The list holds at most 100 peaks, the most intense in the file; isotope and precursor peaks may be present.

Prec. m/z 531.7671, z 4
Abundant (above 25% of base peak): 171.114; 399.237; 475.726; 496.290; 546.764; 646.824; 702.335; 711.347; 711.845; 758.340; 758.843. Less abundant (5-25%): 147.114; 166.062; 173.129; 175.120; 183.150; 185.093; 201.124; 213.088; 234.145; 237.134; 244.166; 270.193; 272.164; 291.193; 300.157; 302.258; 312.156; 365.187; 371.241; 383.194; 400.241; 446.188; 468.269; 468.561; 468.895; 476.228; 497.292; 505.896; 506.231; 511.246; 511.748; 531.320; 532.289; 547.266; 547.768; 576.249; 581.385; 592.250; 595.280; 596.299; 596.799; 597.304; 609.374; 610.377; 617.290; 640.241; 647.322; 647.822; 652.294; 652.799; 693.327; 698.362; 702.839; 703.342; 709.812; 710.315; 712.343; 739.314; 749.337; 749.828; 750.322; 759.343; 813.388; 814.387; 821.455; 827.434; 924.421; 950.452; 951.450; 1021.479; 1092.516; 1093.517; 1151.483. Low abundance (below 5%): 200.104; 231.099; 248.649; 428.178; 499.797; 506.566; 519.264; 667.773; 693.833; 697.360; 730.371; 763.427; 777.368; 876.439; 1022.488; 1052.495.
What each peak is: 147.11 (y1) | 234.15 (y2) | 248.65 (b4²⁺) | 270.19 (b2) | 365.19 (y3) | 371.24 (a3) | 399.24 (b3) | 400.24 (b3 M+1) | 496.29 (b4) | 497.29 (b4 M+1) | 505.90 (y12³⁺) | 506.23 (y12³⁺ M+1) | 506.57 (y12³⁺ M+2) | 592.25 (internal-PDNHQ) | 595.28 (y9²⁺) | 609.37 (b5) | 610.38 (b5 M+1) | 640.24 (y5) | 652.29 (y10²⁺) | 652.80 (y10²⁺ M+1) | 709.81 (y11²⁺) | 710.32 (y11²⁺ M+1) | 739.31 (y6) | 749.34 (y12-H2O²⁺) | 749.83 (y12-NH3²⁺) | 758.34 (y12²⁺) | 758.84 (y12²⁺ M+1) | 759.34 (y12²⁺ M+2) | 777.37 (internal-PDNHQK(+57.02)) | 821.46 (b7) | 924.42 (y7) | 1052.50 (y8)
Interpretation: RIEPIPDNHQK(+57.02)VC(+57.02)DMSK (good)
Modified residues: carbamidomethylation on K11 and carbamidomethylation on C13 | Chemical formula: C88H146N28O29S2 | Theoretical neutral mass: 2123.0252 Da | Precursor error: +6.6 ppm | Intensity explained: 43% | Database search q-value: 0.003 | Protein match: Immunoglobulin gamma 1 heavy chain constant region (IGHC1, Q95M34) | Residues: 97-113 | Order not fixed by the main ion series: R1-I2, C13-D14

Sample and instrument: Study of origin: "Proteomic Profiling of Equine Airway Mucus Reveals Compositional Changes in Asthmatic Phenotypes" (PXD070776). The sample analysed here came from Equus caballus. Conditions of this sample: material: airway mucus from bronchoalveolar lavage fluid; extract: Alcian Blue precipitated mucus pellet, FASP tryptic digest. Digestion protease: trypsin. Fragmentation was carried out by HCD, with Q Exactive HF as the instrument.